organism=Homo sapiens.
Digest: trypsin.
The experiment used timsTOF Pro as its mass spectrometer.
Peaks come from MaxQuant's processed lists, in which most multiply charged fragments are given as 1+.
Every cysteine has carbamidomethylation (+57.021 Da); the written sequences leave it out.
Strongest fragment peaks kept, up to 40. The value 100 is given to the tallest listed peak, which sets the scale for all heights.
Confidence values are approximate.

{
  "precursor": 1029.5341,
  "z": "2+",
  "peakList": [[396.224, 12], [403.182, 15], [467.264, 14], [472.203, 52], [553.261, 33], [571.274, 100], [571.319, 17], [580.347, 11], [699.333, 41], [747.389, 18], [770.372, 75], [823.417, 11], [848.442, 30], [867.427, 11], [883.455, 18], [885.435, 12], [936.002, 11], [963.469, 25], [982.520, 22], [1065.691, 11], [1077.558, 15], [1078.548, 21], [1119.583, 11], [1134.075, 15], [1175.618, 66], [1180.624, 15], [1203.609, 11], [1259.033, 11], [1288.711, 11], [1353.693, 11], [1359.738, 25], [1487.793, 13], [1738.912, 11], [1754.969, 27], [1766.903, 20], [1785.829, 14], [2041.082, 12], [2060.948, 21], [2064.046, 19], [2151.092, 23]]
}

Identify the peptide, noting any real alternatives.
- TSDPAVQAIVLDTASDVLDK - near certain, 99%

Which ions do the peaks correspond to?
int(PAVQ): 396.224
int(PAVQA): 467.264
b5: 472.203
b6-H2O: 553.261
b6: 571.274
y5-H2O: 571.319
int(PAVQAI): 580.347
b7: 699.333
y7: 747.389
b8: 770.372
y8: 848.442
b9: 883.455
y9: 963.469
b10: 982.520
y11: 1175.618
y12: 1288.711
y13: 1359.738
y14: 1487.793
y17: 1754.969